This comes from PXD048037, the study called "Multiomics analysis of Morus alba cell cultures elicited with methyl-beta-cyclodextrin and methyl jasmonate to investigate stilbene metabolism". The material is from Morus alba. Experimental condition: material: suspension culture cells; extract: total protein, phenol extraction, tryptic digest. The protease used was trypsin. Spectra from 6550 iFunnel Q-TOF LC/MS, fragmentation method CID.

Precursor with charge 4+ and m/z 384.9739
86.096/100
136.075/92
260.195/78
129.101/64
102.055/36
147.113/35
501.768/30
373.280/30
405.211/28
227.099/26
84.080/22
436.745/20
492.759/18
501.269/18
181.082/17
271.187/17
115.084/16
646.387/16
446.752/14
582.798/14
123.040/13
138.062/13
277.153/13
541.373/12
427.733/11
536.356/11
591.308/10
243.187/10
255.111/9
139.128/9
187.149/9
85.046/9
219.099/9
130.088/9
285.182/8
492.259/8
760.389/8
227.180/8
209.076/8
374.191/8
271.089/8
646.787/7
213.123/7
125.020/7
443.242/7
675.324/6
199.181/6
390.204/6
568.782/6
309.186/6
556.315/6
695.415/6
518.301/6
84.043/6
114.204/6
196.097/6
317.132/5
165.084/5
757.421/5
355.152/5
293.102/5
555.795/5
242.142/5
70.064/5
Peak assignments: {"147.11": "y1+ +K", "260.20": "y2+ +L", "373.28": "y3+ +I", "405.21": "b3+ +KFE", "518.30": "b4+ +L", "646.39": "b5+ +K", "436.75": "b7++ +PE", "501.27": "b8++ +E", "582.80": "b9++ +Y", "129.10": "y1-H2O+", "130.09": "y1-NH3+", "492.26": "b8-H2O++", "492.76": "b8-NH3++", "277.15": "internal-YI", "70.06": "immonium P", "84.04": "immonium E-H2O", "84.08": "immonium K-NH3", "86.10": "immonium L/I", "102.06": "immonium E", "136.08": "immonium Y"}
Sequence: KFELKPEEYILK
Confidence in the match: 99%
Elemental formula: C74H117N15O20
Monoisotopic mass: 1535.8599 Da
Precursor mass error: +4.3 ppm
Explained intensity: 60%
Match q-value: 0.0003